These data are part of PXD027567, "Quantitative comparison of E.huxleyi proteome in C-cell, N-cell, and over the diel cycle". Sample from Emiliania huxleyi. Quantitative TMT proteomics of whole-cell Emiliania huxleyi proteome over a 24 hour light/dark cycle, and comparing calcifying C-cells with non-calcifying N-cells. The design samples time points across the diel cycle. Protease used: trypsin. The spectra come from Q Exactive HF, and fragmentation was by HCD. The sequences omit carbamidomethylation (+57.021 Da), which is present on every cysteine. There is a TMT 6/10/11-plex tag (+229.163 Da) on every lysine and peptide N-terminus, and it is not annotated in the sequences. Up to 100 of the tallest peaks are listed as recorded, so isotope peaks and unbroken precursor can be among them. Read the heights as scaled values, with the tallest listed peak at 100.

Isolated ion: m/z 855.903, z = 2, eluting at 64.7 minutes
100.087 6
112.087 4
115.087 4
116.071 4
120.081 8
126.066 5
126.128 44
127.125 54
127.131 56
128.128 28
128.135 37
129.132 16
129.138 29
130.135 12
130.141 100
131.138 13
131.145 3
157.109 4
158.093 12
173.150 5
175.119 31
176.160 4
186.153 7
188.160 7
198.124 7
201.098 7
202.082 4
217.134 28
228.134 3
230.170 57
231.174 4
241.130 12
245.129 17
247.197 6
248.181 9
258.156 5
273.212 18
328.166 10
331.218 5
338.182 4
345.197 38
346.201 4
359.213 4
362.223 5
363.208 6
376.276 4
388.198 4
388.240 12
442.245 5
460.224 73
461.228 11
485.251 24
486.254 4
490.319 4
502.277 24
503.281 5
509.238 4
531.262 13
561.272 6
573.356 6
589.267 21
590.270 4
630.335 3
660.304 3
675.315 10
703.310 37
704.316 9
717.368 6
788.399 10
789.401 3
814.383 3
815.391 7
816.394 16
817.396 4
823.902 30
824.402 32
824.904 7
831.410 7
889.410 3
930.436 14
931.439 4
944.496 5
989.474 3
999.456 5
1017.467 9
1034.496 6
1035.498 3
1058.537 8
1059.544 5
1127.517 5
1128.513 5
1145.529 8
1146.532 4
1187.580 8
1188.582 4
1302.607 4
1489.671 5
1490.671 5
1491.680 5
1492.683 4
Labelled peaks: 175.119 is y1, 345.197 is b1, 460.224 is b2, 589.267 is b3, 703.310 is b4, 816.394 is b5, 930.436 is b6, 1017.467 is b7, 1145.529 is b8, 157.109 is y1-H2O, 158.093 is y1-NH3, 258.156 is y2-CH4SO, 502.277 is y4-CH4SO, 630.335 is y5-CH4SO, 717.368 is y6-CH4SO, 831.410 is y7-CH4SO, 944.496 is y8-CH4SO, 1058.537 is y9-CH4SO, 1187.580 is y10-CH4SO, 1302.607 is y11-CH4SO, 999.456 is b7-H2O, 1127.517 is b8-H2O, 561.272 is a3, 675.315 is a4, 788.399 is a5, 989.474 is a7, 823.902 is precursor-CH4SO 2+, 112.087 is immonium R-NH3, 120.081 is immonium F, 230.170 is whole tag, 126.128 is reporter ion, 127.125 is reporter ion, 127.131 is reporter ion, 128.128 is reporter ion, 128.135 is reporter ion, 129.132 is reporter ion, 129.138 is reporter ion, 130.135 is reporter ion, 130.141 is reporter ion, 131.138 is reporter ion, 131.145 is reporter ion, 231.174 is whole tag 13C, 346.201 is b1 13C, 461.228 is b2 13C, 503.281 is y4-CH4SO 13C, 590.270 is b3 13C, 704.316 is b4 13C, 789.401 is a5 13C, 817.396 is b5 13C, 824.402 is precursor-CH4SO 2+ 13C, 824.904 is precursor-CH4SO 2+ 13C2, 931.439 is b6 13C, 1059.544 is y9-CH4SO 13C, 1128.513 is b8-H2O 13C, 1146.532 is b8 13C, 1188.582 is y10-CH4SO 13C
Candidate: DDENINSQPFM(ox)R - 99%
Modified residues: oxidation on M11
Calculated monoisotopic mass: 1709.7882 Da
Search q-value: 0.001
From protein: Ribulose bisphosphate carboxylase large chain (rbcL, Q4G3F4)
Protein's organism: Emiliania huxleyi
Measured neutral mass: 1709.791 Da
Order taken from the database: P9-M11